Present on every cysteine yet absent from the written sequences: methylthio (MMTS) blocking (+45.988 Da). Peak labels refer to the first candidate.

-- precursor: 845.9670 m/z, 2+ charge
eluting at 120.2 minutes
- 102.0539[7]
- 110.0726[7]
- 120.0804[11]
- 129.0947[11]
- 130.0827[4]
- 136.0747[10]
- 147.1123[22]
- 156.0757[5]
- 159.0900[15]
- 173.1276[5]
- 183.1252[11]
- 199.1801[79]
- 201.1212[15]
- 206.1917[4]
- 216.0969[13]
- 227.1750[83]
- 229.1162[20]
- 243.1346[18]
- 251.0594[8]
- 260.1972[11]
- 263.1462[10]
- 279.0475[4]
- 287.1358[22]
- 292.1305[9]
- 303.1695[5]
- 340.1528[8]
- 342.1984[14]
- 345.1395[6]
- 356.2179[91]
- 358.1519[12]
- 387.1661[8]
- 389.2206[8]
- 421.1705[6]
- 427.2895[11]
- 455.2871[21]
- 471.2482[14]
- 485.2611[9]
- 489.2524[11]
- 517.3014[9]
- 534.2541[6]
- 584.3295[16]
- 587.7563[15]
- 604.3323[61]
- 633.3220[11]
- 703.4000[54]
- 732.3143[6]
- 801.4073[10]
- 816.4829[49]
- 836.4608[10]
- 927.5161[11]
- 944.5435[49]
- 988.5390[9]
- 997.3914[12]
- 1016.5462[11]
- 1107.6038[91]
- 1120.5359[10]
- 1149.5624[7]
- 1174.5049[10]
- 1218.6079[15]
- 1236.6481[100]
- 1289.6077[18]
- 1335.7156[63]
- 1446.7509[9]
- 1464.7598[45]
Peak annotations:
147.1123  y1 +K
260.1972  y2 +I
517.3014  y4 +QE
604.3323  y5 +S
703.4000  y6 +V
816.4829  y7 +I
944.5435  y8 +Q
1107.6038  y9 +Y
1236.6481  y10 +E
1335.7156  y11 +V
1464.7598  y12 +E
227.1750  b2 +LL
356.2179  b3 +E
455.2871  b4 +V
584.3295  b5 +E
988.5390  b8 +YQI
927.5161  y8-NH3
1446.7509  y12-H2O
199.1801  a2
427.2895  a4
216.0969  SQ internal
229.1162  EV internal
243.1346  LE internal
292.1305  YQ internal
345.1395  SQE internal
421.1705  EYQ internal
471.2482  LEVE internal
534.2541  EYQI internal
102.0539  E immonium
136.0747  Y immonium
Ranked matches:
1. LLEVEYQIVSQEIK (99%)
Formula: C77H127N17O25
Theoretical neutral mass: 1689.9189 Da
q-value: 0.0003
Protein's organism: Heligmosomoides polygyrus
Stretches of unproven order: Q11-E12

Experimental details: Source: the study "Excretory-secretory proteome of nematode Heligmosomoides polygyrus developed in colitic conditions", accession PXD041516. Sampled organism(s): Heligmosomoides polygyrus bakeri. Recorded for this sample: material: excretory-secretory products; time: L4 stage (6 days post infection). The digest was prepared with trypsin. The instrument was LTQ Orbitrap Elite.